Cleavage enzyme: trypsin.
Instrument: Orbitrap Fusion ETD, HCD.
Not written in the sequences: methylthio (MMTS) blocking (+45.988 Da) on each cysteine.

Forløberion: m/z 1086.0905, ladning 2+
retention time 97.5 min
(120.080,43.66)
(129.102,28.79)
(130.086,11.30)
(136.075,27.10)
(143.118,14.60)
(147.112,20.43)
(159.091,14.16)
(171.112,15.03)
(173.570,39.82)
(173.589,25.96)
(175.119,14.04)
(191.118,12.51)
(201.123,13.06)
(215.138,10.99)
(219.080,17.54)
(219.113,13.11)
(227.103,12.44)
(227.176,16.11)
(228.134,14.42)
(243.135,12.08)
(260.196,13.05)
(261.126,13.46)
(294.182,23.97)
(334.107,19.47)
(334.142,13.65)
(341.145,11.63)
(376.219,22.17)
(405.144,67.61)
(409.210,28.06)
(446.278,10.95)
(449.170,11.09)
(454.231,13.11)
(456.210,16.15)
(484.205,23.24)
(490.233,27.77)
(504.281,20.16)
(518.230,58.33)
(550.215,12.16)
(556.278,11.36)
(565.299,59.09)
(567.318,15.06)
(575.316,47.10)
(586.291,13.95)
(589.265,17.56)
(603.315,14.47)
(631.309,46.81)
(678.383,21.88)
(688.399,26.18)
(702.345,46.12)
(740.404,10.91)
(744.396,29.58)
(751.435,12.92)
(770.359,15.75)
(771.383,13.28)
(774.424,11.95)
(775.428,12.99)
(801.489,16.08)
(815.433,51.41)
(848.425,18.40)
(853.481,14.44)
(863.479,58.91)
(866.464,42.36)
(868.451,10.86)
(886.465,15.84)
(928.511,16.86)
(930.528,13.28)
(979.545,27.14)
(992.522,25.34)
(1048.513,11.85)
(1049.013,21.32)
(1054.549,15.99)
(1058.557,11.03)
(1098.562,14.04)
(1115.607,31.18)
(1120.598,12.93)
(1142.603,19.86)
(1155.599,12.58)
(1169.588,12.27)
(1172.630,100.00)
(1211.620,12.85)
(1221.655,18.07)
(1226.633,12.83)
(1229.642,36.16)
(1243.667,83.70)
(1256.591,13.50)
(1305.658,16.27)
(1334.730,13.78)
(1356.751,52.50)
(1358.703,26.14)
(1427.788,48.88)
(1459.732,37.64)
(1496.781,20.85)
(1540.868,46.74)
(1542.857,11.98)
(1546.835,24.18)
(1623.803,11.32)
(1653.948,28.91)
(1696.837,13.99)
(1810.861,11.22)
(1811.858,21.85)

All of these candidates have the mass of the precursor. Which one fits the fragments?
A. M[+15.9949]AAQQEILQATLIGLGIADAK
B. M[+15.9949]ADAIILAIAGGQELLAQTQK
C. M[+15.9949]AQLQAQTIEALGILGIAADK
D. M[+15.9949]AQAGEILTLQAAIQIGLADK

Answer: B, M[+15.9949]ADAIILAIAGGQELLAQTQK.

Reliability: almost certain, 99%
Annotated peaks:
m/z 1172.63: y11
m/z 1243.67: y12
m/z 405.14: b4
m/z 518.23: b5
m/z 1356.75: y13
m/z 815.43: b8
m/z 1427.79: y14
m/z 575.32: y5
m/z 631.31: b6
m/z 1540.87: y15
m/z 1115.61: y10
m/z 744.40: b7
m/z 1653.95: y16
m/z 129.10: y1-H2O
m/z 490.23: a5
m/z 688.40: y6
m/z 376.22: y3
m/z 147.11: y1
m/z 504.28: y4
m/z 334.11: b3
m/z 219.08: b2
m/z 928.51: b9
m/z 801.49: y7
m/z 567.32: b6-CH4SO
m/z 603.32: a6
m/z 930.53: y8
m/z 454.23: b5-CH4SO
m/z 751.44: b8-CH4SO
m/z 1226.63: y12-NH3
m/z 1155.60: y11-NH3
m/z 341.15: b4-CH4SO
m/z 130.09: y1-NH3
Probably co-isolated: FADDTYTESYISTIGVDFK (2+, m/z 1086.50): b2 219.11, y2 294.18, b3 334.14, y3 409.21, b4 449.17, b5 550.22, y5 565.30, y6 678.38, y8 866.46, y9 979.55, y10 1142.60, y11 1229.64, y13 1459.73